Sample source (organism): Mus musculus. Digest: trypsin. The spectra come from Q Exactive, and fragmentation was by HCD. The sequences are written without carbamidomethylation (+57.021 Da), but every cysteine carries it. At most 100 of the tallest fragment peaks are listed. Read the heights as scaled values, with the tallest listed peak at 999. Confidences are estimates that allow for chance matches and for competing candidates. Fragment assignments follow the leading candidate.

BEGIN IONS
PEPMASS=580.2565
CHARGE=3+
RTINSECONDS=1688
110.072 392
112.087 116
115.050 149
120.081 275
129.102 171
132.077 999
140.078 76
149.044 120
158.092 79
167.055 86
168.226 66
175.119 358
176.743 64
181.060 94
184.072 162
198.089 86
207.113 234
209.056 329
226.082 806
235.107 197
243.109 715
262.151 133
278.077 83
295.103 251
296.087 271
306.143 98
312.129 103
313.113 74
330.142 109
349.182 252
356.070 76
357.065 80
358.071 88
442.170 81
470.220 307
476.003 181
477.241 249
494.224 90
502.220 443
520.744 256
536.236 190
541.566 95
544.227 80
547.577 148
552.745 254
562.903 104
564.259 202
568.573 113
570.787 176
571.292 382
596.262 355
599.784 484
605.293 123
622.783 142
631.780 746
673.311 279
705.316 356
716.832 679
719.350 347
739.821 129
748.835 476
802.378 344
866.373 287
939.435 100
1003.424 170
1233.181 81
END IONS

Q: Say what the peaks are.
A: {"175.12": "y1 +R", "262.15": "y2 +S", "349.18": "y3 +S", "477.24": "y4 +Q", "605.29": "y5 +Q", "719.35": "y6 +N", "866.37": "y7 +M(ox)", "1003.42": "y8 +H", "502.22": "y8^2+", "552.75": "y9^2+ +T", "596.26": "y10^2+ +S", "631.78": "y11^2+ +A", "705.32": "y12^2+ +F", "748.84": "y13^2+ +S", "243.11": "b2 +NQ", "330.14": "b3 +S", "158.09": "y1-17", "802.38": "y7-64", "939.44": "y8-64", "470.22": "y8-64^2+", "520.74": "y9-64^2+", "544.23": "y9-17^2+", "564.26": "y10-64^2+", "599.78": "y11-64^2+", "622.78": "y11-18^2+", "673.31": "y12-64^2+", "716.83": "y13-64^2+", "739.82": "y13-18^2+", "226.08": "b2-17", "312.13": "b3-18", "313.11": "b3-17", "207.11": "SF-28 internal", "235.11": "SF internal", "306.14": "SFA internal", "110.07": "imm(H)", "112.09": "imm(R-17)", "120.08": "imm(F)"}

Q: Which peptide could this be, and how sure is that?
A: NQSFASTHM(ox)NQQSSR
Posterior probability: 0.99
Not ruled out: none found